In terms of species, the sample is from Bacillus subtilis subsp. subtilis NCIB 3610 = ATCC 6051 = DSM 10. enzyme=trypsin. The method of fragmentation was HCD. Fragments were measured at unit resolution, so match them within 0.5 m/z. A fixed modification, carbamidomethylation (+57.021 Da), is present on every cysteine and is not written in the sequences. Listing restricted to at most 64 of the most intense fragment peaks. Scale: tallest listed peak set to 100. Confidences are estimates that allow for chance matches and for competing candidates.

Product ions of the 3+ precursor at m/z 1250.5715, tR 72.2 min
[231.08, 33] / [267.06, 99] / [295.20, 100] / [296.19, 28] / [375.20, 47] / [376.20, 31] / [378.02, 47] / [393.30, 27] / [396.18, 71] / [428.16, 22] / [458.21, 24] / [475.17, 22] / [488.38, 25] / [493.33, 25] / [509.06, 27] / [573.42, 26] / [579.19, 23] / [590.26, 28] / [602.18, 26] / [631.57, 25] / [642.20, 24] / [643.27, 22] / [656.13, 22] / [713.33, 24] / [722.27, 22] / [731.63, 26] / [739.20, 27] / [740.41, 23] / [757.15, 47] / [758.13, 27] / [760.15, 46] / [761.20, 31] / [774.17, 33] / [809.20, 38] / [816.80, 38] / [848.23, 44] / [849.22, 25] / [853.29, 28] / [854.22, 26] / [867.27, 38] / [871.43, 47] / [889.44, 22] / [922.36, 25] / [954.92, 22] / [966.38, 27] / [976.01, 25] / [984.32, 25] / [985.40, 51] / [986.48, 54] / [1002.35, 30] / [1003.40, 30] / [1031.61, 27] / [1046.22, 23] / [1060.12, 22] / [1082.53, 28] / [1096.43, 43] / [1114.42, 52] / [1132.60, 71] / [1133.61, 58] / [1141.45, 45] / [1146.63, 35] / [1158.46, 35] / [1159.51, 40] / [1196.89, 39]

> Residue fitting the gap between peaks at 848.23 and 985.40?
The observed gap, 137.17, agrees with the residue mass of histidine (H), 137.06.

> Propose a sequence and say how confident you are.
M(+15.99)FTMDDLNQMDTQTLTDTLGSIFEHSSWIAER - 98%

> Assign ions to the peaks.
| m/z | ion |
|---|---|
| 267.06 | a2 |
| 295.20 | b2 |
| 375.20 | y3 |
| 378.02 | b3-H2O |
| 396.18 | b3 |
| 488.38 | y4 |
| 493.33 | y8++ |
| 509.06 | b4-H2O |
| 631.57 | y10++ |
| 642.20 | b5 |
| 731.63 | y12++ |
| 739.20 | b6-H2O |
| 757.15 | b6 |
| 758.13 | b6 M+1 |
| 848.23 | y7 |
| 849.22 | y7 M+1 |
| 984.32 | b8 |
| 985.40 | y8 |
| 1031.61 | y18++ |
| 1060.12 | b18++ |
| 1082.53 | y19++ |
| 1114.42 | y9 |
| 1196.89 | y21++ |

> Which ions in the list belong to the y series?
y3, y4, y7, y8, y9, y10, y12, y18, y19 and y21.

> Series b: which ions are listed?
b2, b3, b5, b6, b8 and b18.

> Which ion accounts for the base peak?
Peak m/z 295.20 -> b2: the first 2 residues (MF), charge 1+.

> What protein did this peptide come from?
Uric acid degradation bifunctional protein PucL (pucL, O32141), residues 1 to 32.